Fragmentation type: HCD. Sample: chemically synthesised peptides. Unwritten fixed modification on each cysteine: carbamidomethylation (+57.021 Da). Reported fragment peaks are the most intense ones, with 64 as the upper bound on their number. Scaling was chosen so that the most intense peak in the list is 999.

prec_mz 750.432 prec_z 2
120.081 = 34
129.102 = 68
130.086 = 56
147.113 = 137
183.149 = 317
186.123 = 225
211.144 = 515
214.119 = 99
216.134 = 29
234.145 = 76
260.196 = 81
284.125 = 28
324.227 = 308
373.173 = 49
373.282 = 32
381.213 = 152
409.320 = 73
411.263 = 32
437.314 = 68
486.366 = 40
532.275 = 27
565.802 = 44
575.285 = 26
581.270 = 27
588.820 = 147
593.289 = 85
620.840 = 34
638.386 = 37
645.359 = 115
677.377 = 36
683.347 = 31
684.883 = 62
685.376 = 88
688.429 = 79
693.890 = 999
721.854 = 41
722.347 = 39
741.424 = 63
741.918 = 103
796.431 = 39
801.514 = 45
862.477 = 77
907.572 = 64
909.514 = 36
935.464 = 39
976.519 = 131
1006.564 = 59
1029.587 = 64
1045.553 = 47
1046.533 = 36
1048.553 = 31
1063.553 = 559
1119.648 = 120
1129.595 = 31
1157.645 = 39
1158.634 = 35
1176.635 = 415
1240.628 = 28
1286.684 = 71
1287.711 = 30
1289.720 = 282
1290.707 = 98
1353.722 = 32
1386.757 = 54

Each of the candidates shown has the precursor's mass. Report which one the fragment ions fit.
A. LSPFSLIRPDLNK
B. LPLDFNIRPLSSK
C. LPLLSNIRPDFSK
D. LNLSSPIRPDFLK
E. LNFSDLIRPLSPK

C, which is LPLLSNIRPDFSK. A count of matched b and y ions gives 6 for A, 11 for B, 20 for C, 6 for D and 4 for E.

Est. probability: 0.99
Annotation: 147.113 (y(1)) | 234.145 (y(2)) | 381.213 (y(3)) | 593.289 (y(5)) | 862.477 (y(7)) | 976.519 (y(8)) | 1063.553 (y(9)) | 532.275 (y(9)^2) | 1176.635 (y(10)) | 588.820 (y(10)^2) | 1289.720 (y(11)) | 645.359 (y(11)^2) | 693.890 (y(12)^2) | 211.144 (b(2)) | 324.227 (b(3)) | 437.314 (b(4)) | 638.386 (b(6)) | 907.572 (b(8)) | 1119.648 (b(10)) | 677.377 (b(12)^2) | 129.102 (y(1)-H2O) | 130.086 (y(1)-NH3) | 216.134 (y(2)-H2O) | 575.285 (y(5)-H2O) | 1046.533 (y(9)-NH3) | 1158.634 (y(10)-H2O) | 684.883 (y(12)-H2O^2) | 685.376 (y(12)-NH3^2) | 183.149 (a(2)) | 409.320 (a(4)) | 741.424 (prec-H2O^2) | 741.918 (prec-NH3^2) | 411.263 (int(PLLS)) | 120.081 (F immonium)